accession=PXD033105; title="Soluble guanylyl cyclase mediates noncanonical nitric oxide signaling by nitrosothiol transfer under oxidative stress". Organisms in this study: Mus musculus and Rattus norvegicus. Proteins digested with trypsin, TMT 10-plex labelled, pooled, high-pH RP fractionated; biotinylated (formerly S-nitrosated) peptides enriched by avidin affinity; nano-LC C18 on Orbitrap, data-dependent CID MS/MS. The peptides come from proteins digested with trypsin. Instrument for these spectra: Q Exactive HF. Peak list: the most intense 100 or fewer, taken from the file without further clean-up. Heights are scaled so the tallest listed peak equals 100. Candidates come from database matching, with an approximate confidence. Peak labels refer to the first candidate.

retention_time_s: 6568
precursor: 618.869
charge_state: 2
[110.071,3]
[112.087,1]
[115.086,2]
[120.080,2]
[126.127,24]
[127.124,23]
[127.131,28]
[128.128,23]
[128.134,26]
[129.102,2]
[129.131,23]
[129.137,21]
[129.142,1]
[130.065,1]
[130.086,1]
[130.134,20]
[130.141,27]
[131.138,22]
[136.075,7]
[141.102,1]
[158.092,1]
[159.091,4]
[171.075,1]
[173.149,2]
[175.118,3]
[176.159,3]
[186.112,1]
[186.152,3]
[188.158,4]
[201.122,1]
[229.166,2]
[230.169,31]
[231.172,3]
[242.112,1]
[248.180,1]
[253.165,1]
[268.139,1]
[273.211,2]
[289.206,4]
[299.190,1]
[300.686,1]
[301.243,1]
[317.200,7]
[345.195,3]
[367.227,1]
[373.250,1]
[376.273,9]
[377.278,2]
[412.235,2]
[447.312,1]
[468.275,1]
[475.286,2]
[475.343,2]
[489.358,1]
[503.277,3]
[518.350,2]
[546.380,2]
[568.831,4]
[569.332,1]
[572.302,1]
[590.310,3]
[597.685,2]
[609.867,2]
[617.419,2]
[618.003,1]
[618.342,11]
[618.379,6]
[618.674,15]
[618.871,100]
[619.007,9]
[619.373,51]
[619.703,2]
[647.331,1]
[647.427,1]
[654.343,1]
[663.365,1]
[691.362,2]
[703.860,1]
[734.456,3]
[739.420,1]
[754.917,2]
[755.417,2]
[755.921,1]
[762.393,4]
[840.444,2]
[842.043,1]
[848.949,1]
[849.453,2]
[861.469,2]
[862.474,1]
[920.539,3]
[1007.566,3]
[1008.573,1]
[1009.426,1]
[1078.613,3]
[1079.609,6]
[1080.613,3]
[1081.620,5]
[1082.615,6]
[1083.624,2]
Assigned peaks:
y1 376.273
y2 475.343
y3 546.380
y4 647.427
y5 734.456
y6 920.539
b1 317.200
b2 503.277
b3 590.310
b4 691.362
b5 762.393
b6 861.469
b3-H2O 572.302
a1 289.206
a2 475.286
a4 663.365
parent-H2O++ 609.867
parent++ 618.871
imm W 159.091
intact tag 230.169
reporter ion 126.127
reporter ion 127.124
reporter ion 127.131
reporter ion 128.128
reporter ion 128.134
reporter ion 129.131
reporter ion 129.137
reporter ion 129.142
reporter ion 130.134
reporter ion 130.141
reporter ion 131.138
intact tag M+1 231.172
y1 M+1 377.278
parent++ M+1 619.373
b6 M+1 862.474
Best match: (+229.16)-SWSTAVK(+229.16), 99%
Elemental formula: C51[13C]8H95N11[15N]2O15 | Backbone bonds with an ion: 6 of 6 | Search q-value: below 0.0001 | Protein match: Alpha-mannosidase 2C1 (Man2c1, P21139) | Protein positions: 278-284 | Order taken from the database: none